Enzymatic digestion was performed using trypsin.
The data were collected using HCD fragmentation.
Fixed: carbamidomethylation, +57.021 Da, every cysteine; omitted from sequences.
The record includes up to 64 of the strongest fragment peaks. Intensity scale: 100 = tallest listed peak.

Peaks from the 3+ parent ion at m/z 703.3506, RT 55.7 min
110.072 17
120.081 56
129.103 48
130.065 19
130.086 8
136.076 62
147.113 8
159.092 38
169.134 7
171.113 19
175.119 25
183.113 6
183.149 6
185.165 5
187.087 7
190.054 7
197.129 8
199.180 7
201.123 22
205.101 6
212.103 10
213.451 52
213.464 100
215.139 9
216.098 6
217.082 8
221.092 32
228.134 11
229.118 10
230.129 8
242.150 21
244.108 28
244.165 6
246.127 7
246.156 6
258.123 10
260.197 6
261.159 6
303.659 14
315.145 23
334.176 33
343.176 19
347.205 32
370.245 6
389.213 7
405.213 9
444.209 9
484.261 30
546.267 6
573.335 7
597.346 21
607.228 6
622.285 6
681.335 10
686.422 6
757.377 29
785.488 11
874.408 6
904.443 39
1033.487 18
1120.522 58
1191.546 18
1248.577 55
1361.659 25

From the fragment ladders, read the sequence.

Precursor m/z 703.3506 at 3+ works out to 2107.030 Da neutral mass.

y-ion series, C-terminus onward, starting at 19.018 (water plus a proton):
y1 175.119: +156.101 = R
y2 246.156: +71.037 = A
y3 347.205: +101.049 = T
y4 484.261: +137.056 = H
y5 597.346: +113.085 = L/I
y6 757.377: +160.031 = C(+57.02)
y7 904.443: +147.066 = F
y8 1033.487: +129.044 = E
y9 1120.522: +87.035 = S
y10 1191.546: +71.024 = A
y11 1248.577: +57.031 = G
y12 1361.659: +113.082 = L/I
The last y ion falls 746.38 short of MH+, which corresponds to an open gap

b series | from N-terminus | start H+ (1.007):
b2 221.092: +220.085 = a gap that could be G + Y
b3 334.176: +113.084 = L/I
b4 405.213: +71.037 = A

Across the two ladders, b 405.213 to the complement of y 1361.659: 342.17 = a gap that could be R + W

So far the sequence reads <gap 220.085>LA<gap 342.17>LGASEFCLHTAR, with masses in place of the unread parts. Mass does not tell L from I, so L stands for either.

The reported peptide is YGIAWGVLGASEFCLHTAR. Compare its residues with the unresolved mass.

220.085 Da is YG, whose residues add up to 220.085.
342.17 Da is WGV, whose residues add up to 342.169.
Calculated mass 2107.031 Da; observed 2107.030 Da.

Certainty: secure
Identified fragments: 110.072 -> immonium H | 120.081 -> immonium F | 136.076 -> immonium Y | 159.092 -> immonium W | 171.113 -> internal-GI | 175.119 -> y1 | 216.098 -> internal-GAS | 217.082 -> internal-SE | 221.092 -> b2 | 230.129 -> internal-AW-CO | 242.150 -> internal-GIA | 244.108 -> internal-WG | 246.156 -> y2 | 258.123 -> internal-AW | 315.145 -> internal-AWG | 334.176 -> b3 | 343.176 -> internal-WGV | 347.205 -> y3 | 405.213 -> b4 | 444.209 -> y7-NH3^2 | 484.261 -> y4 | 597.346 -> y5 | 681.335 -> y12^2 | 757.377 -> y6 | 904.443 -> y7 | 1033.487 -> y8 | 1120.522 -> y9 | 1191.546 -> y10 | 1248.577 -> y11 | 1361.659 -> y12